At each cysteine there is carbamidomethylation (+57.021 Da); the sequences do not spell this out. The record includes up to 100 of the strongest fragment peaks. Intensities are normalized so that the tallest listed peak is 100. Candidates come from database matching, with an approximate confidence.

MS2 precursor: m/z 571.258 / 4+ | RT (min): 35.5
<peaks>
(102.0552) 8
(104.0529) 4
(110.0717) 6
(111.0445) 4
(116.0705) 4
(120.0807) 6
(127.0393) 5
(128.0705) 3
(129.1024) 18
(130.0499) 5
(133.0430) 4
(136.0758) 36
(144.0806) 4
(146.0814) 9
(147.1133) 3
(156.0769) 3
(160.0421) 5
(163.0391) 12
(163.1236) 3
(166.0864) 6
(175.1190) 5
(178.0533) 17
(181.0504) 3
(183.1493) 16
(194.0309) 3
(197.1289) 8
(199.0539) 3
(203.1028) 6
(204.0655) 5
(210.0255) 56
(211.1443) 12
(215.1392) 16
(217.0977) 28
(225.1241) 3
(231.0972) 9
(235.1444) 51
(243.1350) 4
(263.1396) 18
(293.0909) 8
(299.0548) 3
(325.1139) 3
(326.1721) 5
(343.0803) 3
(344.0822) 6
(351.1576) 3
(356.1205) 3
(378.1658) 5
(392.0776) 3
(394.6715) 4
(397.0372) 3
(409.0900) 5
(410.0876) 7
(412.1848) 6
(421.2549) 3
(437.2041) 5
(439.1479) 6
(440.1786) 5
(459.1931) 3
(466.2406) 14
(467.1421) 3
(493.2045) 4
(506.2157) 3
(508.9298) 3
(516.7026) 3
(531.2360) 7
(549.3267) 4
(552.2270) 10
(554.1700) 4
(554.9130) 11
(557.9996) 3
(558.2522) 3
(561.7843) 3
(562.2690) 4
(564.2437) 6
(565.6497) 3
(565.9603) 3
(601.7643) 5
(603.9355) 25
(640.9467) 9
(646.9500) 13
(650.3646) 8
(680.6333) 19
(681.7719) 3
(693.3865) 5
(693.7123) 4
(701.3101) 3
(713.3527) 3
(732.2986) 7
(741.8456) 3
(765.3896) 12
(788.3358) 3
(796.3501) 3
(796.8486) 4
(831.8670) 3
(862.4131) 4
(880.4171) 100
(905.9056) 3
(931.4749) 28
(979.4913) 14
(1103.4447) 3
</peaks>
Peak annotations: y16^3 at 603.9355, y18^3 at 680.6333, y1-H2O at 129.1024, a2 at 215.1392, y17^3 at 646.9500, y15^3 at 554.9130, y10^2 at 552.2270, a1 at 102.0552, y13^2 at 732.2986, y14^3 at 531.2360, imm. F at 120.0807, y5 at 564.2437, imm. H at 110.0717, b3-H2O at 326.1721, y11^2 at 601.7643, internal-TEF at 378.1658, imm. C(cam) at 133.0430, y4 at 493.2045, y7^2 at 394.6715, y14^2+i at 796.8486, b2 at 243.1350, b2-H2O at 225.1241, y14^2 at 796.3501, y7 at 788.3358, y10 at 1103.4447, y9^2 at 516.7026, y12^2 at 681.7719, y1 at 147.1133, y6^2 at 351.1576, y6 at 701.3101, y8^2 at 459.1931, y15^2 at 831.8670
Potential peptides: {"ELTEFAKTCVADESHAGCEK": 0.99}
PTMs: only the fixed ones | Elemental formula: C94H148N26O36S2 | Share of listed intensity explained: 25% | Backbone bonds with an ion: 16 of 19 | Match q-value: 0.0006 | Protein: Albumin (ALB, P02769) | Residues: 69-88 | Neutral mass: 2281.003 Da

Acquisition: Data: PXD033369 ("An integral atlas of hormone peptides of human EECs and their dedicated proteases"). Biological source: Homo sapiens. Sample conditions: genotype: CPE knockout. No digest: the peptides were measured without adding a protease. Measurements were performed with Orbitrap Exploris 480 as the instrument.